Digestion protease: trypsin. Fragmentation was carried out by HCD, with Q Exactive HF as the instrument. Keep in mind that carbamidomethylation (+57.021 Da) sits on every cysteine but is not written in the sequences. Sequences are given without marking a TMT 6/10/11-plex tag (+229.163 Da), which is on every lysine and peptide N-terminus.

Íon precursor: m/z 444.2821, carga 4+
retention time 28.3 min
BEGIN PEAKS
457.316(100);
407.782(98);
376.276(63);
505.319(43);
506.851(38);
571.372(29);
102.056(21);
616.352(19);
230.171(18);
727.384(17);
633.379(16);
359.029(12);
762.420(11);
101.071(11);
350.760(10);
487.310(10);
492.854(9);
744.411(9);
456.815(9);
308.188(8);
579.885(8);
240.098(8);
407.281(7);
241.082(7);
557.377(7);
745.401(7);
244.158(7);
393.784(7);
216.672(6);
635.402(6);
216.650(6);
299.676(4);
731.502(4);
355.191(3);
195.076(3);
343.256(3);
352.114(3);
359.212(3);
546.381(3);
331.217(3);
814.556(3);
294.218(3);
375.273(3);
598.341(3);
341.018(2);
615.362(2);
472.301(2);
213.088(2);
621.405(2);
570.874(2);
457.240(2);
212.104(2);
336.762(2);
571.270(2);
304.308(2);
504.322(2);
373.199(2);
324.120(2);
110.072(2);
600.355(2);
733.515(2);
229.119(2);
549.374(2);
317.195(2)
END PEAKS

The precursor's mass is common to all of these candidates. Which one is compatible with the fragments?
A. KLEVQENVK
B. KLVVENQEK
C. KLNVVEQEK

C: KLNVVEQEK. Compare the matched b and y ions: 3 for A, 8 for B and 13 for C.

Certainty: 0.99
Peak assignments: 101.07: imm. Q, 102.06: imm. E, 229.12: int(VE), 230.17: whole tag, 244.16: y2-H2O^2+, 294.22: b1^2+, 308.19: y3-H2O^2+, 317.20: y3^2+, 350.76: b2^2+, 373.20: y4-NH3^2+, 376.28: y1, 407.78: b3^2+, 457.32: b4^2+, 487.31: y2-H2O, 505.32: y2, 506.85: b5^2+, 571.37: b6^2+, 615.36: y3-H2O, 616.35: y3-NH3, 633.38: y3, 635.40: b7^2+, 744.41: y4-H2O, 745.40: y4-NH3, 762.42: y4, 814.56: b3